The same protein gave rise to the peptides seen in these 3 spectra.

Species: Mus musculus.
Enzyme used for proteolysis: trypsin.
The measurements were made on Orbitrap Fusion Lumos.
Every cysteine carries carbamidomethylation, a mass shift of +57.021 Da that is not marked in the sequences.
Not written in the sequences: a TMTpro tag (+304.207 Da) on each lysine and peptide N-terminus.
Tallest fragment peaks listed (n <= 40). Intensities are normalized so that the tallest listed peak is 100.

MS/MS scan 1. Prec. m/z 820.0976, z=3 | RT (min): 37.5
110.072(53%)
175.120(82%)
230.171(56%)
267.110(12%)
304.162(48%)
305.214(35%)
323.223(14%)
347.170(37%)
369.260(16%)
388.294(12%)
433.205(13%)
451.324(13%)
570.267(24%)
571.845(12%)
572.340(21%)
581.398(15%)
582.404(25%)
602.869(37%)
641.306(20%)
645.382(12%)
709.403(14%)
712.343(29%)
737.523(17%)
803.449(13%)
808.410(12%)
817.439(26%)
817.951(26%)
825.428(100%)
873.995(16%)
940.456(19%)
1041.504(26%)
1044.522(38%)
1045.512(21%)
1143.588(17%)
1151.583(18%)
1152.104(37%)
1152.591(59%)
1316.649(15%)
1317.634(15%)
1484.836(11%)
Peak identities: 110.072 [imm(H)], 175.120 [y1+], 267.110 [int. HE], 304.162 [y2+], 305.214 [tag ion], 369.260 [b1++], 433.205 [y3+], 570.267 [y4+], 571.845 [b4++], 641.306 [y5+], 645.382 [b5++], 709.403 [b6++], 712.343 [y6+], 737.523 [b1+], 808.410 [y7-NH3+], 817.439 [b8++], 825.428 [y7+], 873.995 [b9++], 940.456 [y8+], 1041.504 [y9+], 1316.649 [y11+]
Peptide call: KFEEFQTDLAAHEER [probable]

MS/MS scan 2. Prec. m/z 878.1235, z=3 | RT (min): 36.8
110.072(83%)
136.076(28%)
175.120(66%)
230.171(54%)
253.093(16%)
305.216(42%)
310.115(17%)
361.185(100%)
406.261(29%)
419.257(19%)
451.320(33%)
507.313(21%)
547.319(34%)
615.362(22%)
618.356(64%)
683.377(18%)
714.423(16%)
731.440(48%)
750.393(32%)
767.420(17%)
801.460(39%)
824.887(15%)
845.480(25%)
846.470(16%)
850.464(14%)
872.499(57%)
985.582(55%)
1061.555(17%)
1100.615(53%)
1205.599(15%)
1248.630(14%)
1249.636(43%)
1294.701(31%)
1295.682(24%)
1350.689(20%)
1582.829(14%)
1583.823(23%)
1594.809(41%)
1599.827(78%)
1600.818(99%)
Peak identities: 110.072 [imm(H)], 136.076 [imm(Y)], 175.120 [y1+], 253.093 [int. HD], 305.216 [tag ion], 310.115 [int. GHD], 419.257 [b1+], 547.319 [b2+], 615.362 [y5+], 618.356 [b3+], 714.423 [y6+], 731.440 [b4+], 801.460 [y7+], 845.480 [b5+], 872.499 [y8+], 985.582 [y9+], 1061.555 [b7+], 1100.615 [y10+], 1294.701 [y12+]
Peptide call: NQALNTDNYGHDLASVQALQR [secure]

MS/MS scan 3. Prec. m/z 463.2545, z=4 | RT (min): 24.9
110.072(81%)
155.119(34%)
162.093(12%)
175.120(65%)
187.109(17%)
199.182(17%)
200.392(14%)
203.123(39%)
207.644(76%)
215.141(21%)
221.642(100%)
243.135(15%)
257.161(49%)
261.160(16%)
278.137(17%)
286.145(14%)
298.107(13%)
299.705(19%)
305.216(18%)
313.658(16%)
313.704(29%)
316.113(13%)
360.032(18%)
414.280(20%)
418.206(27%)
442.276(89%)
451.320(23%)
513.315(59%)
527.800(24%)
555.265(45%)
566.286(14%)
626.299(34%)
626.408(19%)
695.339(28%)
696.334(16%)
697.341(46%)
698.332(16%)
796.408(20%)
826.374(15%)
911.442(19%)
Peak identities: 110.072 [imm(H)], 175.120 [y1+], 215.141 [int. LE-CO], 221.642 [b1++], 243.135 [int. LE], 257.161 [b2++], 278.137 [y4++], 298.107 [int. EAD-H2O], 305.216 [tag ion], 313.658 [y5++], 313.704 [b3++], 316.113 [int. EAD], 414.280 [a1+], 418.206 [y3+], 442.276 [b1+], 513.315 [b2+], 527.800 [b7++], 555.265 [y4+], 626.299 [y5+], 626.408 [b3+], 697.341 [y6+], 796.408 [y7+], 911.442 [y8+]
Peptide call: HALLEADVAAHQDR [secure]

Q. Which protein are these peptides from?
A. Spectrin alpha chain, non-erythrocytic 1 (Sptan1, P16546).